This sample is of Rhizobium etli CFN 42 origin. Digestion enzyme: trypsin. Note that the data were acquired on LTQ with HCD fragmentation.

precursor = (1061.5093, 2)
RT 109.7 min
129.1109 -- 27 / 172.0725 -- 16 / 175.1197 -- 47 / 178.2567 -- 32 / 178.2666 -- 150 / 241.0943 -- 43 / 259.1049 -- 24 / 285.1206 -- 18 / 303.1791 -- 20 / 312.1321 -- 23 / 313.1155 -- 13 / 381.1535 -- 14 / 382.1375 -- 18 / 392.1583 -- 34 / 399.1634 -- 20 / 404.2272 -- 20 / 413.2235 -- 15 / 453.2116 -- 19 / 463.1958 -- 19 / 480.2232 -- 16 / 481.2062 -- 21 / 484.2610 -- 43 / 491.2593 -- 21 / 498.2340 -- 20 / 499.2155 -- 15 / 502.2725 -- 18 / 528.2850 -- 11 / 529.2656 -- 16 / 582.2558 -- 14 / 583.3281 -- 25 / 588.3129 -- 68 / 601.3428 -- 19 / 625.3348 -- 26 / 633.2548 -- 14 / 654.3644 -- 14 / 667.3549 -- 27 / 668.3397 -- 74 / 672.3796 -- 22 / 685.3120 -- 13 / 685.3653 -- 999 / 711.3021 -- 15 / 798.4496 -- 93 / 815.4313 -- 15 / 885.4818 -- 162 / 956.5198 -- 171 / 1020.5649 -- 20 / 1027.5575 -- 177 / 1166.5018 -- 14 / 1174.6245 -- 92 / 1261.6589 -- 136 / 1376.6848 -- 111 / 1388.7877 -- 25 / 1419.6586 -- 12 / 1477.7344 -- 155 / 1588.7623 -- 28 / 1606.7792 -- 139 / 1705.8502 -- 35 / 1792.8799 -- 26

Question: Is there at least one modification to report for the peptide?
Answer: Negative.

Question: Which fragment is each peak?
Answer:
- 175.1197: y1
- 303.1791: y2
- 404.2272: y3
- 491.2593: y4
- 588.3129: y5
- 685.3653: y6
- 798.4496: y7
- 885.4818: y8
- 956.5198: y9
- 1027.5575: y10
- 1174.6245: y11
- 1261.6589: y12
- 1376.6848: y13
- 1477.7344: y14
- 1606.7792: y15
- 1705.8502: y16
- 1792.8799: y17
- 172.0725: b2
- 259.1049: b3
- 1166.5018: b12
- 667.3549: y6-18
- 668.3397: y6-17
- 1588.7623: y15-18
- 241.0943: b3-18
- 312.1321: b4-18
- 313.1155: b4-17
- 399.1634: b5-18
- 498.2340: b6-18
- 499.2155: b6-17

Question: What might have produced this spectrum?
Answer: GNSASVETDSFAASLPPSTQR
Probability: 0.99

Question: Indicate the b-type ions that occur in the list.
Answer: b2, b3 and b12.

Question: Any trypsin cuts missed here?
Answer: No site was missed.

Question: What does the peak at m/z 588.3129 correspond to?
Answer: mz=588.3129; ion=y5; description=the last 5 residues (PSTQR), charge 1+